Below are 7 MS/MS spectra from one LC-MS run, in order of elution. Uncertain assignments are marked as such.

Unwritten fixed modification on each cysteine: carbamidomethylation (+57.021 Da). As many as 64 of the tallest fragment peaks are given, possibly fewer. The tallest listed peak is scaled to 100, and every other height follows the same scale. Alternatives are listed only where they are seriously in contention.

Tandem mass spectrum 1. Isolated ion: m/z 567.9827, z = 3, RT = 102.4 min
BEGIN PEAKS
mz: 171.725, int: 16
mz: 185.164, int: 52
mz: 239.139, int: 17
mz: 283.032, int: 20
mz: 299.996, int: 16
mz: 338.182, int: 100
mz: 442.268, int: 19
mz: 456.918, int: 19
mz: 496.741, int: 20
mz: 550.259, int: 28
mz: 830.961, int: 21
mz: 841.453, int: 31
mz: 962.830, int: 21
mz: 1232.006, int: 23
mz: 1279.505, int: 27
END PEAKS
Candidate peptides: {"VLSALGYHVLVPDYR": "60%"}
Peak identities:
BEGIN PEAKS
mz: 171.725, int: 16 (?)
mz: 185.164, int: 52 (a2)
mz: 239.139, int: 17 (?)
mz: 283.032, int: 20 (?)
mz: 299.996, int: 16 (?)
mz: 338.182, int: 100 (y2)
mz: 442.268, int: 19 (?)
mz: 456.918, int: 19 (?)
mz: 496.741, int: 20 (?)
mz: 550.259, int: 28 (y4)
mz: 830.961, int: 21 (?)
mz: 841.453, int: 31 (b8)
mz: 962.830, int: 21 (?)
mz: 1232.006, int: 23 (?)
mz: 1279.505, int: 27 (?)
END PEAKS

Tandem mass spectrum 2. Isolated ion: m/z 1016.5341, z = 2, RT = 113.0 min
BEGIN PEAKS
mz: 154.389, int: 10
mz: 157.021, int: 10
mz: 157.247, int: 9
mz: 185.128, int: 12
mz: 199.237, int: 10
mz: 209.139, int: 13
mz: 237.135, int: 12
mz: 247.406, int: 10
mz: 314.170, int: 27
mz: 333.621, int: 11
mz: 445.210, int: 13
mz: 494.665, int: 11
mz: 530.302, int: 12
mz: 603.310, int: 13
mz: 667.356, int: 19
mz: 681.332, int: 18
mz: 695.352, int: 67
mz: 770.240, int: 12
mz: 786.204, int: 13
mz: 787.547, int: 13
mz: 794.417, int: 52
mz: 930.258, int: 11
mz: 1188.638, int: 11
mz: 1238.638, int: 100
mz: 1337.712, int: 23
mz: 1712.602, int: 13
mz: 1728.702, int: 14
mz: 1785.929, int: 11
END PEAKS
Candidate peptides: {"LAEMLHVPVYLYGEAAQK": "90%"}
Molecular formula: C94H146N22O26S; Theoretical neutral mass: 2031.0499 Da; Intensity explained: 64%; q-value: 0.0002; Protein's organism: Sparus aurata
Peak identities:
BEGIN PEAKS
mz: 154.389, int: 10 (?)
mz: 157.021, int: 10 (?)
mz: 157.247, int: 9 (?)
mz: 185.128, int: 12 (b2)
mz: 199.237, int: 10 (?)
mz: 209.139, int: 13 (int. HV-28)
mz: 237.135, int: 12 (int. HV)
mz: 247.406, int: 10 (?)
mz: 314.170, int: 27 (b3)
mz: 333.621, int: 11 (?)
mz: 445.210, int: 13 (b4)
mz: 494.665, int: 11 (?)
mz: 530.302, int: 12 (?)
mz: 603.310, int: 13 (y6)
mz: 667.356, int: 19 (a6)
mz: 681.332, int: 18 (?)
mz: 695.352, int: 67 (b6)
mz: 770.240, int: 12 (?)
mz: 786.204, int: 13 (?)
mz: 787.547, int: 13 (?)
mz: 794.417, int: 52 (b7)
mz: 930.258, int: 11 (?)
mz: 1188.638, int: 11 (?)
mz: 1238.638, int: 100 (y11)
mz: 1337.712, int: 23 (y12)
mz: 1712.602, int: 13 (?)
mz: 1728.702, int: 14 (?)
mz: 1785.929, int: 11 (?)
END PEAKS

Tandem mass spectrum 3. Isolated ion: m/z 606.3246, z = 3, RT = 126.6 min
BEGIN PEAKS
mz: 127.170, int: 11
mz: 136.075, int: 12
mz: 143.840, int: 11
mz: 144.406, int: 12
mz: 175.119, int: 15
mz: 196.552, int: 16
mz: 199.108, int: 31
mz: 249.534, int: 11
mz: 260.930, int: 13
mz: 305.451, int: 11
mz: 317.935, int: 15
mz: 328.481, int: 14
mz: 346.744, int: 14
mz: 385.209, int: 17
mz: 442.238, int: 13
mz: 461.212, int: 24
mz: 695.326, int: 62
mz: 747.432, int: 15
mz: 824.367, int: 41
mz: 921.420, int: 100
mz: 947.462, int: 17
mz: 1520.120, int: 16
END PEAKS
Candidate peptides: {"LPSVTTIAIPEGYNWR": "90%"}
Molecular formula: C84H129N21O24; Theoretical neutral mass: 1815.9519 Da; Intensity explained: 55%; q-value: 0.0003; Protein's organism: Sparus aurata
Peak identities:
BEGIN PEAKS
mz: 127.170, int: 11 (?)
mz: 136.075, int: 12 (imm(Y))
mz: 143.840, int: 11 (?)
mz: 144.406, int: 12 (?)
mz: 175.119, int: 15 (y1)
mz: 196.552, int: 16 (?)
mz: 199.108, int: 31 (?)
mz: 249.534, int: 11 (?)
mz: 260.930, int: 13 (?)
mz: 305.451, int: 11 (?)
mz: 317.935, int: 15 (?)
mz: 328.481, int: 14 (?)
mz: 346.744, int: 14 (?)
mz: 385.209, int: 17 (int. PSVT)
mz: 442.238, int: 13 (?)
mz: 461.212, int: 24 (y7^2)
mz: 695.326, int: 62 (y5)
mz: 747.432, int: 15 (?)
mz: 824.367, int: 41 (y6)
mz: 921.420, int: 100 (y7)
mz: 947.462, int: 17 (?)
mz: 1520.120, int: 16 (?)
END PEAKS

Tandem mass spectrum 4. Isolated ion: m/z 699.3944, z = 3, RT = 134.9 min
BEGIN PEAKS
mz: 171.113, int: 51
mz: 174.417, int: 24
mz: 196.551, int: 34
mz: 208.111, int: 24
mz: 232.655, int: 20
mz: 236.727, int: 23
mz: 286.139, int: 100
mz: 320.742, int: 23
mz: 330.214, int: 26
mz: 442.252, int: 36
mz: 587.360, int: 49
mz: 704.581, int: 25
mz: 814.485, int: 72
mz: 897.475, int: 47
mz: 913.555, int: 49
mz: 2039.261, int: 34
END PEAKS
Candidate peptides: {"AVDLLLDSDQIVQVLGNKR": "90%"}
Molecular formula: C91H158N26O30; Theoretical neutral mass: 2095.1637 Da; Intensity explained: 50%; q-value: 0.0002; Protein's organism: Sparus aurata
Peak identities:
BEGIN PEAKS
mz: 171.113, int: 51 (b2)
mz: 174.417, int: 24 (?)
mz: 196.551, int: 34 (?)
mz: 208.111, int: 24 (?)
mz: 232.655, int: 20 (?)
mz: 236.727, int: 23 (?)
mz: 286.139, int: 100 (b3)
mz: 320.742, int: 23 (?)
mz: 330.214, int: 26 (?)
mz: 442.252, int: 36 (?)
mz: 587.360, int: 49 (y5)
mz: 704.581, int: 25 (?)
mz: 814.485, int: 72 (y7)
mz: 897.475, int: 47 (?)
mz: 913.555, int: 49 (y8)
mz: 2039.261, int: 34 (?)
END PEAKS

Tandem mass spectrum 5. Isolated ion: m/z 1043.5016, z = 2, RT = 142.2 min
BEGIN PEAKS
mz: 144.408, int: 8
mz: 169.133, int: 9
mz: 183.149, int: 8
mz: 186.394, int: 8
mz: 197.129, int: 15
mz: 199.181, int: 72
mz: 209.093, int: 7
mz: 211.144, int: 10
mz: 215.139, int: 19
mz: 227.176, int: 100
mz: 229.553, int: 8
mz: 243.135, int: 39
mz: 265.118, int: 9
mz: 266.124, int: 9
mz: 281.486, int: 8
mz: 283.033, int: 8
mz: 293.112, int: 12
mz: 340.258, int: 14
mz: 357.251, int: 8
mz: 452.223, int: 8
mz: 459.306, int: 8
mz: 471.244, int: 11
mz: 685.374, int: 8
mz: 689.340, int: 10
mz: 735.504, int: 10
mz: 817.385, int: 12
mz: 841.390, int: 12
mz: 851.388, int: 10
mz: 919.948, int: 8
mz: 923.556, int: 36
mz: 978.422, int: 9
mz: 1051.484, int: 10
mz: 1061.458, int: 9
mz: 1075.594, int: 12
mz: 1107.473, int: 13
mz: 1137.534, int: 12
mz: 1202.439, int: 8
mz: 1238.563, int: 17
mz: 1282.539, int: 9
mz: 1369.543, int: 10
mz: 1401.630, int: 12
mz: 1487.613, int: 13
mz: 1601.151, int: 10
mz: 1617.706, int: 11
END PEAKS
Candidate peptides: {"LLLEDTYTSGAHVDFYEL": "90%"}
Molecular formula: C96H140N20O32; Theoretical neutral mass: 2084.9943 Da; Intensity explained: 49%; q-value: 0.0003; Protein's organism: Sparus aurata
Peak identities:
BEGIN PEAKS
mz: 144.408, int: 8 (?)
mz: 169.133, int: 9 (?)
mz: 183.149, int: 8 (?)
mz: 186.394, int: 8 (?)
mz: 197.129, int: 15 (?)
mz: 199.181, int: 72 (a2)
mz: 209.093, int: 7 (?)
mz: 211.144, int: 10 (?)
mz: 215.139, int: 19 (?)
mz: 227.176, int: 100 (b2)
mz: 229.553, int: 8 (?)
mz: 243.135, int: 39 (y2-18)
mz: 265.118, int: 9 (int. TY)
mz: 266.124, int: 9 (int. GAH)
mz: 281.486, int: 8 (?)
mz: 283.033, int: 8 (?)
mz: 293.112, int: 12 (int. YE)
mz: 340.258, int: 14 (b3)
mz: 357.251, int: 8 (?)
mz: 452.223, int: 8 (?)
mz: 459.306, int: 8 (?)
mz: 471.244, int: 11 (int. LLED)
mz: 685.374, int: 8 (b6)
mz: 689.340, int: 10 (?)
mz: 735.504, int: 10 (?)
mz: 817.385, int: 12 (?)
mz: 841.390, int: 12 (?)
mz: 851.388, int: 10 (?)
mz: 919.948, int: 8 (?)
mz: 923.556, int: 36 (?)
mz: 978.422, int: 9 (?)
mz: 1051.484, int: 10 (?)
mz: 1061.458, int: 9 (?)
mz: 1075.594, int: 12 (?)
mz: 1107.473, int: 13 (?)
mz: 1137.534, int: 12 (y10)
mz: 1202.439, int: 8 (?)
mz: 1238.563, int: 17 (y11)
mz: 1282.539, int: 9 (?)
mz: 1369.543, int: 10 (?)
mz: 1401.630, int: 12 (y12)
mz: 1487.613, int: 13 (?)
mz: 1601.151, int: 10 (?)
mz: 1617.706, int: 11 (y14)
END PEAKS

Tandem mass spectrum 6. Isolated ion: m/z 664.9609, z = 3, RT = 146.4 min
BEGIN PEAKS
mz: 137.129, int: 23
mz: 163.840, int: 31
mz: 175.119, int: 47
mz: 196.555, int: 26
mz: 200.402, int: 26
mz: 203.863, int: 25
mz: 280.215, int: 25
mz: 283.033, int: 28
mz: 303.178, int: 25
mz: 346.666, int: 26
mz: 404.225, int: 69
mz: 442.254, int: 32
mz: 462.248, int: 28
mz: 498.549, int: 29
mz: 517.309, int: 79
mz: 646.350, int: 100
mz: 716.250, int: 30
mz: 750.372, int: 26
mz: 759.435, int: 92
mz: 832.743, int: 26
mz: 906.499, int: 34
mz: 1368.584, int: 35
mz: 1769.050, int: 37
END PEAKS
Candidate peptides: {"SDMDTMQDYFLELTGAR": "90%"}
Molecular formula: C84H129N21O31S2; Theoretical neutral mass: 1991.8605 Da; Intensity explained: 49%; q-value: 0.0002; Protein's organism: Sparus aurata
Peak identities:
BEGIN PEAKS
mz: 137.129, int: 23 (?)
mz: 163.840, int: 31 (?)
mz: 175.119, int: 47 (y1)
mz: 196.555, int: 26 (?)
mz: 200.402, int: 26 (?)
mz: 203.863, int: 25 (?)
mz: 280.215, int: 25 (?)
mz: 283.033, int: 28 (?)
mz: 303.178, int: 25 (y3)
mz: 346.666, int: 26 (?)
mz: 404.225, int: 69 (y4)
mz: 442.254, int: 32 (?)
mz: 462.248, int: 28 (?)
mz: 498.549, int: 29 (?)
mz: 517.309, int: 79 (y5)
mz: 646.350, int: 100 (y6)
mz: 716.250, int: 30 (?)
mz: 750.372, int: 26 (?)
mz: 759.435, int: 92 (y7)
mz: 832.743, int: 26 (?)
mz: 906.499, int: 34 (y8)
mz: 1368.584, int: 35 (?)
mz: 1769.050, int: 37 (?)
END PEAKS

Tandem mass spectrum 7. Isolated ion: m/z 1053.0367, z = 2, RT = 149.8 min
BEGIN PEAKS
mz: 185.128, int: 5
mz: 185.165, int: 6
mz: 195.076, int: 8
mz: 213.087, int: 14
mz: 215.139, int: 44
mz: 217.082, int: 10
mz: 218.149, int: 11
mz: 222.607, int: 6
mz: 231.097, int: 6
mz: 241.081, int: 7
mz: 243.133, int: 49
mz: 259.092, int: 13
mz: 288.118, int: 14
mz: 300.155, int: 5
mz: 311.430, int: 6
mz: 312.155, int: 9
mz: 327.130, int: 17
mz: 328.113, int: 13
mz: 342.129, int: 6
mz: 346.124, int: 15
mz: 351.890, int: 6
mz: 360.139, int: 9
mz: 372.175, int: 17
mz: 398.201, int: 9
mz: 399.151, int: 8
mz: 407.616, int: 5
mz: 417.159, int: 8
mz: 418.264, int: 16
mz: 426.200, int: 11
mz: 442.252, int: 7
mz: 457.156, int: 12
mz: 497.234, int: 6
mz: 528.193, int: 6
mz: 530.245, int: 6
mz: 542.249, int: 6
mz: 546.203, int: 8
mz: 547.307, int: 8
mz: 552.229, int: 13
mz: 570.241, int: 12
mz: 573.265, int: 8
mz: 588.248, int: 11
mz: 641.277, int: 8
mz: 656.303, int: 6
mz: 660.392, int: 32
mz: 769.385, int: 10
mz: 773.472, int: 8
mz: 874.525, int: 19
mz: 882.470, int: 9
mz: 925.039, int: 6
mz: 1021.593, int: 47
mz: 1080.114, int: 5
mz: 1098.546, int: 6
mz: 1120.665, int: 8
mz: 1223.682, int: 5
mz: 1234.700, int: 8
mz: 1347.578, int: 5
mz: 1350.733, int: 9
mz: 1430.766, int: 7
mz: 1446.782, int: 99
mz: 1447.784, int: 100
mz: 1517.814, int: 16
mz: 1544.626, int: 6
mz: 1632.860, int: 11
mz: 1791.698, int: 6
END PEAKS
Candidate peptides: {"LEETDAPDNVFTILESLAK": "99%"}
Molecular formula: C93H149N21O34; Theoretical neutral mass: 2104.0576 Da; Intensity explained: 77%; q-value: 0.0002; Protein's organism: Sparus aurata
Peak identities:
BEGIN PEAKS
mz: 185.128, int: 5 (int. LA)
mz: 185.165, int: 6 (?)
mz: 195.076, int: 8 (?)
mz: 213.087, int: 14 (int. PD)
mz: 215.139, int: 44 (a2)
mz: 217.082, int: 10 (int. TD)
mz: 218.149, int: 11 (y2)
mz: 222.607, int: 6 (?)
mz: 231.097, int: 6 (int. ET)
mz: 241.081, int: 7 (int. EE-18)
mz: 243.133, int: 49 (b2)
mz: 259.092, int: 13 (int. EE)
mz: 288.118, int: 14 (int. TDA)
mz: 300.155, int: 5 (?)
mz: 311.430, int: 6 (?)
mz: 312.155, int: 9 (?)
mz: 327.130, int: 17 (int. PDN)
mz: 328.113, int: 13 (int. ETD-18)
mz: 342.129, int: 6 (int. EET-18)
mz: 346.124, int: 15 (int. ETD)
mz: 351.890, int: 6 (?)
mz: 360.139, int: 9 (int. EET)
mz: 372.175, int: 17 (b3)
mz: 398.201, int: 9 (?)
mz: 399.151, int: 8 (int. DAPD)
mz: 407.616, int: 5 (?)
mz: 417.159, int: 8 (int. ETDA)
mz: 418.264, int: 16 (y4)
mz: 426.200, int: 11 (int. PDNV)
mz: 442.252, int: 7 (?)
mz: 457.156, int: 12 (?)
mz: 497.234, int: 6 (?)
mz: 528.193, int: 6 (?)
mz: 530.245, int: 6 (?)
mz: 542.249, int: 6 (?)
mz: 546.203, int: 8 (?)
mz: 547.307, int: 8 (y5)
mz: 552.229, int: 13 (?)
mz: 570.241, int: 12 (b5-18)
mz: 573.265, int: 8 (int. PDNVF)
mz: 588.248, int: 11 (b5)
mz: 641.277, int: 8 (b6-18)
mz: 656.303, int: 6 (?)
mz: 660.392, int: 32 (y6)
mz: 769.385, int: 10 (?)
mz: 773.472, int: 8 (y7)
mz: 874.525, int: 19 (y8)
mz: 882.470, int: 9 (?)
mz: 925.039, int: 6 (?)
mz: 1021.593, int: 47 (y9)
mz: 1080.114, int: 5 (?)
mz: 1098.546, int: 6 (?)
mz: 1120.665, int: 8 (y10)
mz: 1223.682, int: 5 (?)
mz: 1234.700, int: 8 (y11)
mz: 1347.578, int: 5 (?)
mz: 1350.733, int: 9 (?)
mz: 1430.766, int: 7 (?)
mz: 1446.782, int: 99 (y13)
mz: 1447.784, int: 100 (y13 M+1)
mz: 1517.814, int: 16 (y14)
mz: 1544.626, int: 6 (?)
mz: 1632.860, int: 11 (y15)
mz: 1791.698, int: 6 (?)
END PEAKS

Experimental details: The material is from Sparus aurata. Protease used: trypsin. Run on Q Exactive.